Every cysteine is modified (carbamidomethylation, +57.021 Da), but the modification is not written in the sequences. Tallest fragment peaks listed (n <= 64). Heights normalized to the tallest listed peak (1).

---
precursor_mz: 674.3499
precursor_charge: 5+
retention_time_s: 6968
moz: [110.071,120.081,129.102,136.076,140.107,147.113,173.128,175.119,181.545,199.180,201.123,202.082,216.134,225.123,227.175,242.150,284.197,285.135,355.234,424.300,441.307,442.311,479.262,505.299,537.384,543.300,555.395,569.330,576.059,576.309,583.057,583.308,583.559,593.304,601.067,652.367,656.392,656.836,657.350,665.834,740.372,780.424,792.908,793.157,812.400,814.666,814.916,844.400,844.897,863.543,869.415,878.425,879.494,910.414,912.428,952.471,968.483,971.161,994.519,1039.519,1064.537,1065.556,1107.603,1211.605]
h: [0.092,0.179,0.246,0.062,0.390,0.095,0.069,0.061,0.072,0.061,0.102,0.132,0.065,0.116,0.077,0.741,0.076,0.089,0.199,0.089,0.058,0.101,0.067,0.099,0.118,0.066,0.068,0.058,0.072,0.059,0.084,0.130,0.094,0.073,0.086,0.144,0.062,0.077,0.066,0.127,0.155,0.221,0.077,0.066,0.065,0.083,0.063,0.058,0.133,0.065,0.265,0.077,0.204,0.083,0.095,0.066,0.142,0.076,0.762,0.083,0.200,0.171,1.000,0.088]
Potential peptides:
  ISKEVLAGRPLFPHVLCHNCAVEFNFGQK: high
PTMs: only the fixed ones
Elemental formula: C152H235N43O40S2
Intensity explained: 18%
Cleavages seen: 9 of 28
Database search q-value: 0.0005
Observed mass: 3366.713 Da
Order taken from the database: I1-S2, K3-F12, P13-C20, F26-Q28
Interpreted peaks:
m/z 110.071: imm H
m/z 120.081: imm F
m/z 129.102: y1-H2O
m/z 147.113: y1
m/z 173.128: a2
m/z 201.123: b2
m/z 479.262: y4
m/z 593.304: y5
m/z 656.392: b12²⁺
m/z 740.372: y6
m/z 869.415: y7
m/z 968.483: y8
m/z 1039.519: y9

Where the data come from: The study covers Escherichia coli and Homo sapiens. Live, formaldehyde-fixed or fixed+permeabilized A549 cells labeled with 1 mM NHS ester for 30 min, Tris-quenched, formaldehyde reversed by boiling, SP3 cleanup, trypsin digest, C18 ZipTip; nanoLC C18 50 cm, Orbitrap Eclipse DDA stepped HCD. The sample: strain: A549; material: cells; treatment: no fixation; dose: 1 mM labeling reagent; time: 30 min labeling; medium: Ham's F-12K with 10% FBS. Protease for the digest: trypsin. Instrument and fragmentation method: Orbitrap Eclipse, HCD.